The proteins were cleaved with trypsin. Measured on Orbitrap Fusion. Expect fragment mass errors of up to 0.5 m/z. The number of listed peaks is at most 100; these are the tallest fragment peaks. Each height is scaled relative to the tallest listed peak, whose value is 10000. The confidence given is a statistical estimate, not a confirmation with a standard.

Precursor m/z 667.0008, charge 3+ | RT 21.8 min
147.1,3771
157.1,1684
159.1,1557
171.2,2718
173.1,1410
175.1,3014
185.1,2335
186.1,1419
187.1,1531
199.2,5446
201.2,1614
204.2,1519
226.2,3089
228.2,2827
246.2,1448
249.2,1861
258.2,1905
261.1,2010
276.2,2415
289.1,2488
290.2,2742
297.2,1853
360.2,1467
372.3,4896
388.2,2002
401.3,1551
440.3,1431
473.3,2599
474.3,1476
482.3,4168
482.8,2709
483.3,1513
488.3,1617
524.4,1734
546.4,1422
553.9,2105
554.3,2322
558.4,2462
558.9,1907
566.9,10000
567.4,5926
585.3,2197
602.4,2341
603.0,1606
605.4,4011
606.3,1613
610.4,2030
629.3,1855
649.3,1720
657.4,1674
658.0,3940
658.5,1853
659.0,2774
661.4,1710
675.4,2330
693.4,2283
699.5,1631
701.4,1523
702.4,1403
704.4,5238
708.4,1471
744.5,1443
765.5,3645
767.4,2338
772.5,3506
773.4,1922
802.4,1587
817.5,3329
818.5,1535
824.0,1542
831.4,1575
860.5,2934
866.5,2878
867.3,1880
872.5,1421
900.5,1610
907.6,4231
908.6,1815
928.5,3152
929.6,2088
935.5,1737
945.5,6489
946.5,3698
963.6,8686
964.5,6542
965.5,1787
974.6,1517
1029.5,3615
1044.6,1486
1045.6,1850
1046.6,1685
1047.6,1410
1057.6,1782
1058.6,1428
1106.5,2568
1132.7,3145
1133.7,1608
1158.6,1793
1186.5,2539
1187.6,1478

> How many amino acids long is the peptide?
The peptide is 18 residues long.

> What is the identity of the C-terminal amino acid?
Lysine, i.e. K.

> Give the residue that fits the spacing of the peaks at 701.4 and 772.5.
The residue matching the gap of 71.1 is alanine (A), residue mass 71.0.

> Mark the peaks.
147.1 → y(1) +K
372.3 → y(3) +PQ
473.3 → y(4) +T
602.4 → y(5) +E
765.5 → y(6) +Y
866.5 → y(7) +T
963.6 → y(8) +P
482.3 → y(8)++
228.2 → b(2) +VQ
488.3 → b(4) +LM(ox)
701.4 → b(7) +GGV
772.5 → b(8) +A
935.5 → b(9) +Y
567.4 → b(11)++ +TP
258.2 → y(2)-NH3
744.5 → a(8)
585.3 → b(6)-NH3 or y(5)-NH3
699.5 → y(12)++ or b(13)++
661.4 → precursor-H2O+++
773.4 → b(8) iso1
867.3 → y(7) iso1
964.5 → y(8) iso1

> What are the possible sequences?
1. VQLM(ox)GGVAYTPTYETPQK (confidence 99%)